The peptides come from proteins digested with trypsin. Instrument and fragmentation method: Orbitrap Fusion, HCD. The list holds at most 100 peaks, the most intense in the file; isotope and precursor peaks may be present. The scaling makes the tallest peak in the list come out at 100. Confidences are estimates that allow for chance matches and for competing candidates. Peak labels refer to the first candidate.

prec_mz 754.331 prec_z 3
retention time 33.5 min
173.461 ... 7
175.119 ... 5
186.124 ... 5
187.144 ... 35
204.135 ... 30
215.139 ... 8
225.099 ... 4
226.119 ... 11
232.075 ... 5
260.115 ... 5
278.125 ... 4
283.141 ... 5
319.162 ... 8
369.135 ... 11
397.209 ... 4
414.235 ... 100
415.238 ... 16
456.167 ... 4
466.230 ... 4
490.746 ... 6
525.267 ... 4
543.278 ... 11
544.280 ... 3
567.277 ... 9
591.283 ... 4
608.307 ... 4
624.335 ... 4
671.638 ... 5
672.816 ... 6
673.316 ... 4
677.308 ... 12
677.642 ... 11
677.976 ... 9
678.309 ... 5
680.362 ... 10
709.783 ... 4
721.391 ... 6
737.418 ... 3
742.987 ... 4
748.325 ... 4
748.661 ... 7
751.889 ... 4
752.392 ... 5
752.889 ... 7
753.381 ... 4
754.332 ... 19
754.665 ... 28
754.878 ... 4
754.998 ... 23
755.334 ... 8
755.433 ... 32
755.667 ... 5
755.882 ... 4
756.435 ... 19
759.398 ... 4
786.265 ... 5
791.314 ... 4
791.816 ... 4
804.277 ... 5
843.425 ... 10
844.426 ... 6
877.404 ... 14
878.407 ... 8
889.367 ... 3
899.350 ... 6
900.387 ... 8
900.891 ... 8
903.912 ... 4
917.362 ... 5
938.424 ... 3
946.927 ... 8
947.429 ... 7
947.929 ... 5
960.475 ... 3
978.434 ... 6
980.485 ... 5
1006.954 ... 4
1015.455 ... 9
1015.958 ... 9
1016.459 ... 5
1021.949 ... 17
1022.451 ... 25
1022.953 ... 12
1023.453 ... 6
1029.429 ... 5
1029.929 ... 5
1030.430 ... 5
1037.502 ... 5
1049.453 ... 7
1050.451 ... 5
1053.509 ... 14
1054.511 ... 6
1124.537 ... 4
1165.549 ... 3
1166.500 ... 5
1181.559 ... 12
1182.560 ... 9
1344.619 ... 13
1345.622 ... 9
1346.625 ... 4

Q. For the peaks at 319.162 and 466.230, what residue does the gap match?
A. The step is 147.068; phenylalanine (F) has residue mass 147.068 and matches it.

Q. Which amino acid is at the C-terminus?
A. Lysine, symbol K.

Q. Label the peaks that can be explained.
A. y2 +GK (204.135); y3 +D (319.162); y4 +F (466.230); y5 +T (567.277); y6 +I (680.362); y7 +Y (843.425); y8 +H (980.485); y8++ (490.746); y9 +G (1037.502); y10 +S (1124.537); y11 +G (1181.559); y11++ (591.283); y12 +Y (1344.619); y12++ (672.816); y17++ (946.927); y18++ +H (1015.455); y18+++ (677.308); b2 +AC(+57.02) (232.075); b3 +H (369.135); b4 +S (456.167); b7 +TC(+57.02)S (804.277); b8 +I (917.362); b13++ (709.783); b14++ +Y (791.314); b18++ (1029.429); y2-H2O (186.124); y17-NH3++ (938.424); b7-H2O (786.265); b8-H2O (899.350); b16-H2O++ (889.367); prec-H2O+++ (748.325); prec-NH3+++ (748.661); prec+++ (754.332); int(YITF) (525.267); y12++ iso1 (673.316); y18+++ iso1 (677.642); y18+++ iso2 (677.976); y18+++ iso3 (678.309); prec+++ iso1 (754.665); prec+++ iso2 (754.998); prec+++ iso3 (755.334); b14++ iso1 (791.816); y7 iso1 (844.426); y17++ iso1 (947.429); y17++ iso2 (947.929); y18++ iso1 (1015.958); y18++ iso2 (1016.459); b18++ iso1 (1029.929); b18++ iso2 (1030.430); y11 iso1 (1182.560); y12 iso1 (1345.622); y12 iso2 (1346.625)

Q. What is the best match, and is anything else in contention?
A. {"AC(+57.02)HSTC(+57.02)SIYGSGHYITFDGK": 0.99}